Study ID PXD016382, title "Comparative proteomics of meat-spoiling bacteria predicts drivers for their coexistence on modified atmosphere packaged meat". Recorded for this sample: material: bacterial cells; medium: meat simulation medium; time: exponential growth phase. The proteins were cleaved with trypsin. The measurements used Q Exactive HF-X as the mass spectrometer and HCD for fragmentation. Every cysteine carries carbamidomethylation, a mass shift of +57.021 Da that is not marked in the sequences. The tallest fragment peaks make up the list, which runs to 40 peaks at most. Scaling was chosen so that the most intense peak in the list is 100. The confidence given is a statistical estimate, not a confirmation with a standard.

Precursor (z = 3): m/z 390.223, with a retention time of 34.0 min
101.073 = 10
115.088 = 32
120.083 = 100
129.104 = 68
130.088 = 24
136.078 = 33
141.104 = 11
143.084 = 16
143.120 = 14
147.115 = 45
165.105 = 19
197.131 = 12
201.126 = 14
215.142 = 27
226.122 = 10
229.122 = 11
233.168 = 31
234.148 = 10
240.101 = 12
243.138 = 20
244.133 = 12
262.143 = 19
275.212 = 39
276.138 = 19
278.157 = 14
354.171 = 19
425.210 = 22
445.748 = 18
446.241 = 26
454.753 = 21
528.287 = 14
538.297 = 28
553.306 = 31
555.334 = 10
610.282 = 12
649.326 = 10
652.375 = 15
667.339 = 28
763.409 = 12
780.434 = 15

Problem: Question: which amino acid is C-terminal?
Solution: K, that is, lysine.

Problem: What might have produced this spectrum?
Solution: LFQQVYDKK
Confidence in the match: 99%
Competing matches: none

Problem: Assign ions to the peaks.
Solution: 101.073 = Q immonium, 120.083 = F immonium, 129.104 = y(1)-H2O, 130.088 = y(1)-NH3, 136.078 = Y immonium, 147.115 = y(1), 233.168 = a(2), 244.133 = int DK, 275.212 = y(2), 276.138 = int FQ, 445.748 = y(7)-H2O++, 446.241 = y(7)-NH3++, 454.753 = y(7)++, 528.287 = y(8)++, 553.306 = y(4), 652.375 = y(5), 763.409 = y(6)-NH3, 780.434 = y(6)

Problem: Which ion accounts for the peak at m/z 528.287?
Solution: m/z: 528.287 | Ion: y(8)++ | Description: the last 8 residues (FQQVYDKK), charge 2+

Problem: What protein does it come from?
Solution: Ribonucleoside-diphosphate reductase (CKN69_03935, A0A7Z8D0Y5, Carnobacterium divergens), residues 97 to 105; it is shared, with other genes numbering 1.

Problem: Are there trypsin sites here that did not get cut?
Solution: 1, namely after K8.